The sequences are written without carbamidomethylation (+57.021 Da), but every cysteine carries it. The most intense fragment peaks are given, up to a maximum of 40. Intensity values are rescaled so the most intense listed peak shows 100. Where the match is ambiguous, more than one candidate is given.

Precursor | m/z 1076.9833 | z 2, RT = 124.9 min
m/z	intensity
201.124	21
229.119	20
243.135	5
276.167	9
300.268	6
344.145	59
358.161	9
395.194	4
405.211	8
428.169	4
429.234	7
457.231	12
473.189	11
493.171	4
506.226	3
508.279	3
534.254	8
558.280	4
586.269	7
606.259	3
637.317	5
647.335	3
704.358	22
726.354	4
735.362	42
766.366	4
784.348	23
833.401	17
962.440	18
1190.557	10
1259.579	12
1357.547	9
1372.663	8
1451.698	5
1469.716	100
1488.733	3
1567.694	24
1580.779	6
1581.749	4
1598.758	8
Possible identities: {"DLDLEPLS[+79.9663]DLEEGLEETR": "99%"}
Modified residues: phosphorylation on S8 | Explained intensity: 88% | Backbone bonds with an ion: 13 of 17 | Source protein: Lysine-specific demethylase 5A (KDM5A, P29375) | Location: 1104-1121 | Neutral mass: 2151.952 Da | Order taken from the database: D1-L2, P6-L7, D9-L10, T17-R18
Fragment matches: 201.124 = a2 | 229.119 = b2 | 243.135 = LE internal | 276.167 = y2 | 344.145 = b3 | 358.161 = DLE internal | 405.211 = y3 | 429.234 = a4 | 457.231 = b4 | 493.171 = PLS[+79.9663]D internal | 534.254 = y4 | 558.280 = a5 | 586.269 = b5 | 647.335 = y5 | 704.358 = y6 | 735.362 = y13-H3PO4^2+ | 784.348 = y13^2+ | 833.401 = y7 | 962.440 = y8 | 1190.557 = y10 | 1259.579 = y11-H3PO4 | 1357.547 = y11 | 1372.663 = y12-H3PO4 | 1469.716 = y13-H3PO4 | 1567.694 = y13 | 1598.758 = y14-H3PO4

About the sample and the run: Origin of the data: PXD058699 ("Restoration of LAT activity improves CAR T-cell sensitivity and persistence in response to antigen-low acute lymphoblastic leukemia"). In terms of species, the sample is from Homo sapiens. The sample: strain: Jurkat (CD22BBz CAR clone) co-incubated with NALM6; material: cells; time: 15 min co-incubation; extract: phosphopeptides (TiO2 and Fe-NTA enrichment); fraction: high pH fraction 5. Proteolytic enzyme: trypsin. For these measurements the instrument was Q Exactive HF-X and fragmentation was done by HCD.